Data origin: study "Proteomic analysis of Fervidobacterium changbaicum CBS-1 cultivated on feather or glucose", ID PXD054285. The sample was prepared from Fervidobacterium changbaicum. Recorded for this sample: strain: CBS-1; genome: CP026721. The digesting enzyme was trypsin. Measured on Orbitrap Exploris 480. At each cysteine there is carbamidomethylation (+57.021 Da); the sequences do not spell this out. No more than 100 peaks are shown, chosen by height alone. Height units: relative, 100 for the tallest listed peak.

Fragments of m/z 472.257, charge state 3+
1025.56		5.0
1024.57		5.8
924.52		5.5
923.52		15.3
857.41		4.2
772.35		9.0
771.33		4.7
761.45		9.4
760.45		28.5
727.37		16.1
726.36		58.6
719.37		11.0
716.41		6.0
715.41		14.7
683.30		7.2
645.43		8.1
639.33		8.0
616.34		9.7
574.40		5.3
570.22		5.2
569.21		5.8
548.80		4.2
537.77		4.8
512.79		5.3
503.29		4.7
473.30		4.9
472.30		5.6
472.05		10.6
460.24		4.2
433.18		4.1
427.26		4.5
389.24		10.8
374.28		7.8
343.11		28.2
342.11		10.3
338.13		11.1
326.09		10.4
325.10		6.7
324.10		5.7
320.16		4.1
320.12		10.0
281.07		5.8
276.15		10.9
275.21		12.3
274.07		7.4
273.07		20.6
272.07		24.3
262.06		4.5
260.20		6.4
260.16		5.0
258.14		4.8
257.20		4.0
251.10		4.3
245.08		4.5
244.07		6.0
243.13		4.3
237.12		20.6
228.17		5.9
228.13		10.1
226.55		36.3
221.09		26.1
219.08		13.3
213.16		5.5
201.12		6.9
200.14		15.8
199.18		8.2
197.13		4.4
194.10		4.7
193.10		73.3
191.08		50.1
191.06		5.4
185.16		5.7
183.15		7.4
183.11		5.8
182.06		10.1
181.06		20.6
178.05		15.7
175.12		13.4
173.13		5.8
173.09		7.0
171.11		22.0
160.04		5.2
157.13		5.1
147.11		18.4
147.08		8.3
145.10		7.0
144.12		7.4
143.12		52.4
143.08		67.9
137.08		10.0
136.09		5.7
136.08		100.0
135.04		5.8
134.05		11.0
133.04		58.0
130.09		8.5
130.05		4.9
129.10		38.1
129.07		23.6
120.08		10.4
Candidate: GYVATYDATVVKK
Confidence in the match: firm
Lower-ranked matches: none close
Calculated monoisotopic mass: 1413.7504 Da; Share of listed intensity explained: 29%; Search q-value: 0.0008; Protein: Glutamyl-tRNA(Gln) amidotransferase subunit A (gatA, A0ABX5QSR1); Species: Fervidobacterium changbaicum; Neutral mass: 1413.749 Da; Order taken from the database: G1-Y2, T9-V10
Matched peaks: 136.08 is Y immonium, 193.10 is a2, 129.10 is y1-H2O, 760.45 is y7, 221.09 is b2, 147.11 is y1, 923.52 is y8, 275.21 is y2, 137.08 is Y immonium isotope, 761.45 is y7 isotope, 130.09 is y1-NH3, 645.43 is y6, 374.28 is y3, 1024.57 is y9, 924.52 is y8 isotope, 512.79 is y9++, 574.40 is y5, 1025.56 is y9 isotope, 194.10 is a2 isotope, 320.16 is b3, 257.20 is y2-H2O